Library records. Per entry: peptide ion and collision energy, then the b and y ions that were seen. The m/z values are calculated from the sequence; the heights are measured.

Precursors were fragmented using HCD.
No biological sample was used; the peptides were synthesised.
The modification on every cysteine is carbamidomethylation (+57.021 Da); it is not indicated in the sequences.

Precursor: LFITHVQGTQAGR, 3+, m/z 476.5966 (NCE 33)
175.119 ... 10 <y1> / 232.140 ... 4 <y2> / 261.160 ... 21 <b2> / 303.178 ... 9 <y3> / 431.236 ... 8 <y4> / 477.249 ... 100 <y9++> / 527.773 ... 39 <y10++> / 532.284 ... 5 <y5> / 584.315 ... 47 <y11++> / 589.305 ... 28 <y6> /
657.849 ... 35 <y12++> / 717.364 ... 44 <y7> / 816.432 ... 28 <y8> / 953.491 ... 7 <y9> / 1054.539 ... 4 <y10>

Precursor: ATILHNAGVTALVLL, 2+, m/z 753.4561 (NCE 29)
132.102 ... 3 <y1> / 173.092 ... 4 <b2> / 245.186 ... 53 <y2> / 286.176 ... 8 <b3> / 344.254 ... 6 <y3> / 389.714 ... 1 <b8++> / 399.260 ... 2 <b4> / 439.248 ... 8 <b9++> / 457.338 ... 1 <y4> / 489.772 ... 40 <b10++> /
525.291 ... 100 <b11++> / 536.319 ... 6 <b5> / 581.833 ... 61 <b12++> / 631.367 ... 17 <b13++> / 650.362 ... 6 <b6> / 721.399 ... 9 <b7> / 778.421 ... 8 <b8> / 877.489 ... 30 <b9> / 978.537 ... 10 <b10> / 1049.574 ... 77 <b11> /
1162.658 ... 79 <b12> / 1261.726 ... 45 <b13>

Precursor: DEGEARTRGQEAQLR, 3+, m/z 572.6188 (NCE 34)
175.119 ... 100 <y1> / 244.153 ... 1 <y4++> / 245.077 ... 74 <b2> / 288.203 ... 10 <y2> / 302.098 ... 22 <b3> / 372.704 ... 1 <y6++> / 401.214 ... 3 <y7++> / 416.262 ... 10 <y3> / 431.141 ... 6 <b4> / 458.218 ... 29 <b8++> /
479.265 ... 12 <y8++> / 486.728 ... 8 <b9++> / 487.299 ... 41 <y4> / 502.178 ... 1 <b5> / 529.789 ... 38 <y9++> / 550.758 ... 5 <b10++> / 607.839 ... 1 <y10++> / 615.279 ... 27 <b11++> / 643.358 ... 4 <y11++> / 650.797 ... 19 <b12++> /
707.879 ... 2 <y12++> / 714.827 ... 50 <b13++> / 736.390 ... 7 <y13++> / 744.400 ... 3 <y6> / 771.369 ... 22 <b14++> / 801.421 ... 14 <y7>